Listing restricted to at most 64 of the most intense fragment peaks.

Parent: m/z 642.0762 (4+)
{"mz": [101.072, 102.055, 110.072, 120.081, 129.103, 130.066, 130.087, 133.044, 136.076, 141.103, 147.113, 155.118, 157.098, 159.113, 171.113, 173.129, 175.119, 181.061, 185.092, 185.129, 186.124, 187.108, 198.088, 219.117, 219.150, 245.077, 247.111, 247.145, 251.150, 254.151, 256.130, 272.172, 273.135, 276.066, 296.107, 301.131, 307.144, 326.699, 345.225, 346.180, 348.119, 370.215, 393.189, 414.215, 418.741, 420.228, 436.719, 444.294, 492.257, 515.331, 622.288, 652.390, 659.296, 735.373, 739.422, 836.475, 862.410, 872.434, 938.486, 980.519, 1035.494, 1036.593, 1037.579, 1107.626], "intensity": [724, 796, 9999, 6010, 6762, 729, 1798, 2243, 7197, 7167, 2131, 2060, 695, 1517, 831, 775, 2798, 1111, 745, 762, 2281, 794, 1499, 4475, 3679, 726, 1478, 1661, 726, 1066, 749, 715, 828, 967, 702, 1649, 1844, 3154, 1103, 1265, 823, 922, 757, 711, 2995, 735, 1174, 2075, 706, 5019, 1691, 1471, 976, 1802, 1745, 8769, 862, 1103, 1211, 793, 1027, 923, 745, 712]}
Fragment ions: 175.119 is y1; 345.225 is y3; 444.294 is y4; 515.331 is y5; 652.390 is y6; 326.699 is y6(2+); 739.422 is y7; 370.215 is y7(2+); 247.145 is y7(3+); 836.475 is y8; 418.741 is y8(2+); 1036.593 is y10; 1107.626 is y11; 186.124 is b1; 256.130 is b2-17; 157.098 is internal PS-28; 159.113 is internal SV-28; 171.113 is internal AV; 185.092 is internal PS; 185.129 is internal LA; 187.108 is internal SV; 245.077 is internal DE; 276.066 is internal DC[Carbamidomethyl]; 393.189 is internal PSHA; 492.257 is internal PSHAV; 102.055 is Imm-E; 110.072 is Imm-H; 133.044 is Imm-C(cam); 136.076 is Imm-Y
Best candidate: [Carbamidomethyl]-KSVDEYKDC[Carbamidomethyl]YLASIPSHAVVAR
Match probability: 0.10
Lower-ranked matches: K[Carbamidomethyl]SVDEYKDC[Carbamidomethyl]YLASIPSHAVVAR - 0.10; KSVDEYK[Carbamidomethyl]DC[Carbamidomethyl]YLASIPSHAVVAR - 0.05
Observed mass: 2564.276 Da

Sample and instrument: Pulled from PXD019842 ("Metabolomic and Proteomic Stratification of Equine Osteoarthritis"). The sample material stems from Equus caballus. Sample details: material: synovial fluid; extract: native (no depletion). The protease here was trypsin. Spectra from Q Exactive.